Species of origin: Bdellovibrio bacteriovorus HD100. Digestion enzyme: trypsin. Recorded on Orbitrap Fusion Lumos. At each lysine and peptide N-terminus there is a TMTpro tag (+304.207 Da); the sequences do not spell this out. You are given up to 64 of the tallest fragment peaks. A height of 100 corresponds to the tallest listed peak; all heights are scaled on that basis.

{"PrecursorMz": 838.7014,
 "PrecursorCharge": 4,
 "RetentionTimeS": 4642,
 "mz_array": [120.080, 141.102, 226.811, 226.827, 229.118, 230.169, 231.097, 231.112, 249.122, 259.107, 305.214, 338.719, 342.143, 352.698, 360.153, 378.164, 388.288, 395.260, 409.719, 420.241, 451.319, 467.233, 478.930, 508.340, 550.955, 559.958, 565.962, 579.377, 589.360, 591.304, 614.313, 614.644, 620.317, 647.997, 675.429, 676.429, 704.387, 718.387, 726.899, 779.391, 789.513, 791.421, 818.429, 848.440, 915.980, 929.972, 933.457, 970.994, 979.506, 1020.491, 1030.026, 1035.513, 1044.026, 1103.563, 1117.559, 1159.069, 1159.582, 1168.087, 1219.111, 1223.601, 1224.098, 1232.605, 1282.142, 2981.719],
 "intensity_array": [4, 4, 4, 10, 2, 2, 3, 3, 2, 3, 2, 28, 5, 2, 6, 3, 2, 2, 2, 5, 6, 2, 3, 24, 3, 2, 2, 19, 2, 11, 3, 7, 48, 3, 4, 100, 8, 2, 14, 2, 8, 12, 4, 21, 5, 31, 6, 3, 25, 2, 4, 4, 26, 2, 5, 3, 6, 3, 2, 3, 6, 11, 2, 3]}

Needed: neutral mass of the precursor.
3350.776 Da. Working: subtract the proton mass 1.00728 from the m/z, then multiply by 4.

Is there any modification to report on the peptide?
No, there is none to report.

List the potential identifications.
DGNINDSKENYVEFTEVLPAGK (0.99)

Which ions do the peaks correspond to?
451.319 -> y1 | 508.340 -> y2 | 579.377 -> y3 | 676.429 -> y4 | 338.719 -> y4^2 | 789.513 -> y5 | 395.260 -> y5^2 | 420.241 -> b1 | 591.304 -> b3 | 704.387 -> b4 | 818.429 -> b5 | 933.457 -> b6 | 1020.491 -> b7 | 726.899 -> b8^2 | 791.421 -> b9^2 | 848.440 -> b10^2 | 929.972 -> b11^2 | 979.506 -> b12^2 | 1044.026 -> b13^2 | 1117.559 -> b14^2 | 1168.087 -> b15^2 | 1232.605 -> b16^2 | 1282.142 -> b17^2 | 718.387 -> b8-NH3^2 | 970.994 -> b12-NH3^2 | 1035.513 -> b13-NH3^2 | 1159.582 -> b15-NH3^2 | 1223.601 -> b16-H2O^2 | 1224.098 -> b16-NH3^2 | 229.118 -> internal VE | 231.097 -> internal TE | 231.112 -> internal FT-H2O | 249.122 -> internal FT | 360.153 -> internal EFT-H2O | 378.164 -> internal EFT | 120.080 -> Imm-F | 305.214 -> tag ion